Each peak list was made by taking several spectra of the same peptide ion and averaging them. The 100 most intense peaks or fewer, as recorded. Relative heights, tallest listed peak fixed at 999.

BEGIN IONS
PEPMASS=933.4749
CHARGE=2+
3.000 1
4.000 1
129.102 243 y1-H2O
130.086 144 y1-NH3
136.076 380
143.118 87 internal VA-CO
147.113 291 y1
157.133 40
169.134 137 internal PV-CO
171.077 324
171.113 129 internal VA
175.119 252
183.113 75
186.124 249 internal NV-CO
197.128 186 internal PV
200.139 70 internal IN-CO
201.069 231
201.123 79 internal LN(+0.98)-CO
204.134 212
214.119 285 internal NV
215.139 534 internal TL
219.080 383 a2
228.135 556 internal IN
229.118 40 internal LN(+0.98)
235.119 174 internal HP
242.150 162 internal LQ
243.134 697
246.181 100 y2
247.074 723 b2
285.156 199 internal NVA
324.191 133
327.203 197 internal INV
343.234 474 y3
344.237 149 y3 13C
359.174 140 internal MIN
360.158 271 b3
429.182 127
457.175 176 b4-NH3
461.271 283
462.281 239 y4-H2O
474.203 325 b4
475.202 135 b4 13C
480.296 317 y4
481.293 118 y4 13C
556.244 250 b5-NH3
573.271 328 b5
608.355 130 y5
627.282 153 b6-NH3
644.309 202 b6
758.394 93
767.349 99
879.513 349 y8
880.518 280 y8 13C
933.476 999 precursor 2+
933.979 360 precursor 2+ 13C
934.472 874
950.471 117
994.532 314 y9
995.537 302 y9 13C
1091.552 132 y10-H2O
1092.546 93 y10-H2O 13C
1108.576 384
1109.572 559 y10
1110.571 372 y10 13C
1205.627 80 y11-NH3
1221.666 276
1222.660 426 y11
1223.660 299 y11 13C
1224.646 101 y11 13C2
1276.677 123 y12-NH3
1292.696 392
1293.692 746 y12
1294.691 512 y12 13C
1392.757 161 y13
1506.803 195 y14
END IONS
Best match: N(+0.98)MINVALN(+0.98)N(+0.98)GTLQHPVK [almost certain, 99%]
Mods: deamidation on N1, deamidation on N8 and deamidation on N9
Explained intensity: 75%
Bond coverage: 13 of 16
Protein match: Small ribosomal subunit protein uS5 (rpsE, P0A7W1)
Residues whose order the peaks leave open: N1-M2, G10-L12

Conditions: Organism: Escherichia coli. How were the ions fragmented? By HCD.